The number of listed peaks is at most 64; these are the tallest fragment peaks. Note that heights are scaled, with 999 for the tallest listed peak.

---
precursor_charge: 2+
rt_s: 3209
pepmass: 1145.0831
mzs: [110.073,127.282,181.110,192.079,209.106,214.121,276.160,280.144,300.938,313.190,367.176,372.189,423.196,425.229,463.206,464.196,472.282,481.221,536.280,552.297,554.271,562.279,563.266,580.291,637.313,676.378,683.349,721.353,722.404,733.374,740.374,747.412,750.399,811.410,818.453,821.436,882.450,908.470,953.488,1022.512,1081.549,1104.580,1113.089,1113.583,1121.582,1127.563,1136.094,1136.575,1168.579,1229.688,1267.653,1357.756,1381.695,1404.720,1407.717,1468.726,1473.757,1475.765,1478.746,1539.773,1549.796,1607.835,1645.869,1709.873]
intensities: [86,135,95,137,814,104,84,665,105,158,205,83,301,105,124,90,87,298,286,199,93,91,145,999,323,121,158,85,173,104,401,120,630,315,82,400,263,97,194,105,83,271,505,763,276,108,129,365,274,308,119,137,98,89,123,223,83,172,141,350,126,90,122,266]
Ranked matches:
* AHASNVGIASNVSQAAAGFLM(ox)EK, 99%
PTMs: oxidation on M21
Molecular formula: C97H157N29O33S
Precursor error: +13.0 ppm
Intensity explained: 88%
Cleavages seen: 20 of 22
Species: Leuconostoc gelidum
Precursor neutral mass: 2288.152 Da
Residues whose order the peaks leave open: A1-H2, E22-K23
Fragment annotation: Imm-H (110.073), a2 (181.110), b2 (209.106), internal NV (214.121), y2 (276.160), b3 (280.144), b4 (367.176), internal ASNV (372.189), y3 (423.196), b5-H2O (463.206), b5-NH3 (464.196), y4-CH4SO (472.282), b5 (481.221), y4 (536.280), a6 (552.297), b6-H2O (562.279), b6-NH3 (563.266), b6 (580.291), b7 (637.313), y6-CH4SO (676.378), y5 (683.349), a8 (722.404), b8-NH3 (733.374), y6 (740.374), y7-CH4SO (747.412), b8 (750.399), y7 (811.410), y8-CH4SO (818.453), b9 (821.436), y8 (882.450), b10 (908.470), y9 (953.488), b11 (1022.512), y10 (1081.549), y11-CH4SO (1104.580), prec-CH4SO^2+ (1113.089), prec-CH4SO^2+ M+1 (1113.583), b12 (1121.582), prec-NH3^2+ (1136.575), y11 (1168.579), y12 (1267.653), y13 (1381.695), y14-CH4SO (1404.720), b15 (1407.717), y14 (1468.726), y15-CH4SO (1475.765), b16 (1478.746), y15 (1539.773), b17 (1549.796), y17-CH4SO (1645.869), y17 (1709.873)

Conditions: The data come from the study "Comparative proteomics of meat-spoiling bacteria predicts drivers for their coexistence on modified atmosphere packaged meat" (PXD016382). Recorded for this sample: material: bacterial cells; medium: meat simulation medium; time: exponential growth phase. The digesting enzyme was trypsin. Instrument: Q Exactive HF-X, HCD.